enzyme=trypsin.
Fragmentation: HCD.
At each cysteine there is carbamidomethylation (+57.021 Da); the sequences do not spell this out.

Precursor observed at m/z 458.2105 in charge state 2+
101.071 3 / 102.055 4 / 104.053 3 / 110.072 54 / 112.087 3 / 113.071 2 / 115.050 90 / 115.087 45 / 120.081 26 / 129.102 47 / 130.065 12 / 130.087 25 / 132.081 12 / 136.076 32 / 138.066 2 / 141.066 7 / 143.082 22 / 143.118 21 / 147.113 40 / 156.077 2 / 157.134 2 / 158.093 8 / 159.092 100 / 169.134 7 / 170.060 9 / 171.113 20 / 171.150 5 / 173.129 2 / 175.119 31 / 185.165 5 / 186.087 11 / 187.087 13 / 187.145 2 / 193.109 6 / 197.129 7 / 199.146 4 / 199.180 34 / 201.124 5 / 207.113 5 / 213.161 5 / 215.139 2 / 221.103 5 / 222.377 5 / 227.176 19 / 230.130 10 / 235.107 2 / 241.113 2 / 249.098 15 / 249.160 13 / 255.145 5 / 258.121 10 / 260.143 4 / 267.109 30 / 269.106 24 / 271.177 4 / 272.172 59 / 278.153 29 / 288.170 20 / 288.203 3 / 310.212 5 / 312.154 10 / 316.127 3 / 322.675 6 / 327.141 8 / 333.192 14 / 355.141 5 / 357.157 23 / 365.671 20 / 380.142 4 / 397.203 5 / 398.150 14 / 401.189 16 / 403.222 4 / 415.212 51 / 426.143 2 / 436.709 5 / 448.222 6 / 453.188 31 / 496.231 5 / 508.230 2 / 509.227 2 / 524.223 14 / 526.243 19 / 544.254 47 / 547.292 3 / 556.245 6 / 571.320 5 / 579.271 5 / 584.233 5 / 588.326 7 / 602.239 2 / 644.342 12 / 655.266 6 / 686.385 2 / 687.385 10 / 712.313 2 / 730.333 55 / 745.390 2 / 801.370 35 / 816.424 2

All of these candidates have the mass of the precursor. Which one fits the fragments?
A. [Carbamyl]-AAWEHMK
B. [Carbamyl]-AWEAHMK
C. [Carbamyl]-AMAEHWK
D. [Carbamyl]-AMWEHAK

(A)

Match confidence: 0.99
Peak assignments: 159.092 = imm(W), 115.050 = b1, 730.333 = y5, 110.072 = imm(H), 415.212 = y3, 544.254 = y4, 129.102 = y1-H2O, 147.113 = y1, 801.370 = y6, 453.188 = int. WEH, 267.109 = int. EH, 278.153 = y2, 130.087 = y1-NH3, 269.106 = int. HM, 357.157 = y5-NH3++, 365.671 = y5++, 526.243 = y4-H2O, 401.189 = y6++, 249.098 = int. EH-H2O, 524.223 = int. AWEH, 398.150 = int. EHM, 186.087 = b2, 230.130 = int. AW-CO, 258.121 = int. AW, 158.093 = a2, 397.203 = y3-H2O, 102.055 = imm(E), 260.143 = y2-H2O, 104.053 = imm(M), 316.127 = int. WE, 241.113 = int. HM-CO